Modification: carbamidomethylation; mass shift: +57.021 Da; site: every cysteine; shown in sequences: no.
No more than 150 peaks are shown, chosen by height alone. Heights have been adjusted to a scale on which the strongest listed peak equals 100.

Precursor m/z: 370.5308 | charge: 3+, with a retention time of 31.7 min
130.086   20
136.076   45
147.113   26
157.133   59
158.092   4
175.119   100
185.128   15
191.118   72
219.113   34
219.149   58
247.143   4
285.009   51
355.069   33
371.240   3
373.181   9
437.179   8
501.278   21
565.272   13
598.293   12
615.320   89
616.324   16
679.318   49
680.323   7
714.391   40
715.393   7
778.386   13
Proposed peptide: LAFVNKM(ox)DR
Match confidence: near certain
Other candidates: n/a
PTMs: oxidation on M7; Bonds covered: 6 of 8; Measured neutral mass: 1108.571 Da
Assigned peaks: 157.133 a_2 | 158.092 y_1-NH3 | 175.119 y_1 | 185.128 b_2 | 373.181 y_3-CH4SO | 437.179 y_3 | 501.278 y_4-CH4SO | 565.272 y_4 | 615.320 y_5-CH4SO | 616.324 y_5-CH4SO 13C | 679.318 y_5 | 680.323 y_5 13C | 714.391 y_6-CH4SO | 715.393 y_6-CH4SO 13C | 778.386 y_6

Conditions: Enzyme used for proteolysis: trypsin. The instrument used was Q Exactive.